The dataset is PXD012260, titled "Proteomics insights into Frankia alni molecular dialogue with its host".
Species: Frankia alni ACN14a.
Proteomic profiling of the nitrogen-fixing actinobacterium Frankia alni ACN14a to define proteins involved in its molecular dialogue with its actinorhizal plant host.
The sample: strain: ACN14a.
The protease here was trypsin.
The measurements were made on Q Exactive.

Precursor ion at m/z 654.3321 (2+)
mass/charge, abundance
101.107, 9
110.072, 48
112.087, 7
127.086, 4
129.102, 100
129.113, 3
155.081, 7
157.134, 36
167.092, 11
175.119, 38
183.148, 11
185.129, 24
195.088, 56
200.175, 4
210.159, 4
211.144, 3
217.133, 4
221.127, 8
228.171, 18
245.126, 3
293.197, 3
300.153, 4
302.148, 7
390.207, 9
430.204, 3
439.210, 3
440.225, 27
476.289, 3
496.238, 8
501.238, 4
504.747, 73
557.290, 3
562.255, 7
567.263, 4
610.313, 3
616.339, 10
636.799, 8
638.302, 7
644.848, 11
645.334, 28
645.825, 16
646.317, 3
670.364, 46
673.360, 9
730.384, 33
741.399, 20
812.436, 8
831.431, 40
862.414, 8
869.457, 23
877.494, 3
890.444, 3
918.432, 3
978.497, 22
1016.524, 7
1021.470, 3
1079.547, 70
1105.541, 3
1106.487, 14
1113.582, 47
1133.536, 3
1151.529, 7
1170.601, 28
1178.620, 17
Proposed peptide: HGPFGAAPAAAGGAR
Assignment confidence: firm
Calculated monoisotopic mass: 1306.6531 Da; Mass error: -2.6 ppm; Share of listed intensity explained: 40%; Bonds covered: 8 of 14; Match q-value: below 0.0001; Protein match: FtsK domain-containing protein (FRAAL2279, Q0RNG0); Protein positions: 83-97; Taxon: Frankia alni; Measured neutral mass: 1306.650 Da; Order taken from the database: P8-A14
Assignments: {"imm H": 110.072, "imm R-NH3": 112.087, "imm R": 129.113, "a2": 167.092, "y1": 175.119, "b2": 195.088, "GPF internal": 302.148, "b4": 439.210, "b5": 496.238, "y13(2+)": 557.290, "b6": 567.263, "a7": 610.313, "b7": 638.302, "parent-H2O(2+)": 645.334, "parent-NH3(2+)": 645.825, "y8": 670.364, "y9": 741.399, "y10": 812.436, "y11": 869.457, "y12": 1016.524, "y13": 1113.582, "b14": 1133.536, "y14": 1170.601}
Looks chimeric with: KVTFTGGPATATR (2+), giving b2 228.171, b4 476.289, y6 616.339, y7 673.360, y8 730.384, y9 831.431, y10 978.497, y11 1079.547, y12 1178.620